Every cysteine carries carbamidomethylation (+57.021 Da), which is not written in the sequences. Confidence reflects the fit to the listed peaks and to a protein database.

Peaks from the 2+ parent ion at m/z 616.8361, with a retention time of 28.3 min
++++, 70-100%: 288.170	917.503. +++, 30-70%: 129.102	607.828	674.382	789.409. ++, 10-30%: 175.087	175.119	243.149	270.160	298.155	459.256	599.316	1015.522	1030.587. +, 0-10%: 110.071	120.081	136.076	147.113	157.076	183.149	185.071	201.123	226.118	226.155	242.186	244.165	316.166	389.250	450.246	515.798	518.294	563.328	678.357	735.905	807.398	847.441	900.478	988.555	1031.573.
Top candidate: W(ox)LKDGVELTR [90%]
Formula: C55H89N15O17 | Calculated mass: 1231.6561 Da | Mass error: +1.3 ppm | Explained intensity: 67% | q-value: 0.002 | From protein: Myosin-binding protein C, cardiac-type (MYBPC3, Q14896) | Neutral mass: 1231.658 Da | Residues whose order the peaks leave open: G5-V6, L8-T9
Annotated peaks: 175.119 = y1; 389.250 = y3; 518.294 = y4; 674.382 = y6; 789.409 = y7; 917.503 = y8; 459.256 = y8²⁺; 1030.587 = y9; 515.798 = y9²⁺; 316.166 = b2; 900.478 = y8-NH3; 450.246 = y8-H2O²⁺; 298.155 = b2-H2O; 175.087 = a1; 288.170 = a2; 607.828 = parent-H2O²⁺; 242.186 = LK internal

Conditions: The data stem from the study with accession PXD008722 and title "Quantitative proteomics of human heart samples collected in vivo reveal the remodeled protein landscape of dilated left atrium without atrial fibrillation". Sample species: Homo sapiens. The sample: material: right atrium biopsy; clinical group: mitral valve regurgitation; fraction: 6. For digestion, trypsin was used. Data were collected with HCD fragmentation on Q Exactive.